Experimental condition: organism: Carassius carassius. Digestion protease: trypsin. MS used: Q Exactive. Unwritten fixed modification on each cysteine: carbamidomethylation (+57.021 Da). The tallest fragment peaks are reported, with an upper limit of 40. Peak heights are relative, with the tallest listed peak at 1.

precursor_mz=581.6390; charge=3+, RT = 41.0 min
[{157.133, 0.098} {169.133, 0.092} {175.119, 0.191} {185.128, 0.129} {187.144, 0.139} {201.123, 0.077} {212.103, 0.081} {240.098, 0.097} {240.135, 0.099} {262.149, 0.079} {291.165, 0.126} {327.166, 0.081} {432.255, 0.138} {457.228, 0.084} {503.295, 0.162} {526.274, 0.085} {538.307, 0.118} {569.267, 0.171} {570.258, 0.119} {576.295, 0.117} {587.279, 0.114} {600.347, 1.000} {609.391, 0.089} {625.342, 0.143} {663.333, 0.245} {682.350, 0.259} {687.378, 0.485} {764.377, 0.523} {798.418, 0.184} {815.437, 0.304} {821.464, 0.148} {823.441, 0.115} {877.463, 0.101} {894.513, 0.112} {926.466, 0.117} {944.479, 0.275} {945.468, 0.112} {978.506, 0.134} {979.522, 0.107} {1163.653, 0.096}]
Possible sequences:
1. QTAASAGLVEQSPAAVSR, probability 0.99
Calculated mass: 1741.8959 Da | Precursor mass error: -0.4 ppm | Intensity explained: 54% | Bonds covered: 9 of 17 | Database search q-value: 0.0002 | Precursor neutral mass: 1741.895 Da | Order not fixed by the main ion series: Q1-G7, L8-V9, A15-V16
Peaks accounted for:
y6	600.347
y7	687.378
y8	815.437
y9	944.479
b8-H2O	682.350
y1	175.119
y8-NH3	798.418
b7-H2O	569.267
y5	503.295
y4	432.255
y9-H2O	926.466
b7	587.279
internal PAA	240.135
b2-H2O	212.103
internal SPAA	327.166
y2	262.149